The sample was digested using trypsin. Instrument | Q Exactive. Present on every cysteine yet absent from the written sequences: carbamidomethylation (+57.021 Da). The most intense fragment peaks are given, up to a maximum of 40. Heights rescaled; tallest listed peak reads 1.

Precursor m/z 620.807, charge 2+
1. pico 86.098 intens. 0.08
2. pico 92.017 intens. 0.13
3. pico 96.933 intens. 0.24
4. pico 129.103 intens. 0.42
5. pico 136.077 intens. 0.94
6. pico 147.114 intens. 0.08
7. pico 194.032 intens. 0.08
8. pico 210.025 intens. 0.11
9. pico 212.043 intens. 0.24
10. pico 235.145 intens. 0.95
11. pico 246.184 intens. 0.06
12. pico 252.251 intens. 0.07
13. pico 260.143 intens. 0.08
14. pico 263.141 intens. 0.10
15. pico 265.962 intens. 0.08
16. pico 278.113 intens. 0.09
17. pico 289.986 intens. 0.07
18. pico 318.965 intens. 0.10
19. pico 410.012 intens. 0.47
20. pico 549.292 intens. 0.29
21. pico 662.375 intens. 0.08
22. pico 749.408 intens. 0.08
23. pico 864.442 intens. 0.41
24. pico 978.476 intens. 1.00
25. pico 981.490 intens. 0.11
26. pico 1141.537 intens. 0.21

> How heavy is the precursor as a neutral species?
Result 1239.599 Da; calc: (m/z − 1.00728) × 2.

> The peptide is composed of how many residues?
11 amino acid residues.

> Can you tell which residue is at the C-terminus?
Lysine, i.e. K.

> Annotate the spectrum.
y1 +K at 147.11 | y2 +V at 246.18 | y5 +SSE at 549.29 | y6 +I at 662.38 | y7 +S at 749.41 | y8 +D at 864.44 | y9 +N at 978.48 | y10 +Y at 1141.54 | b2 +VY at 263.14 | y1-H2O at 129.10 | a2 at 235.15 | YN internal at 278.11 | Imm-L/I at 86.10 | Imm-Y at 136.08

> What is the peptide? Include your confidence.
VYNDSISSEVK (0.99)

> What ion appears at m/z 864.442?
m/z 864.442 is assigned as y8, that is, the last 8 residues (DSISSEVK), charge 1+.

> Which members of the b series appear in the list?
b2.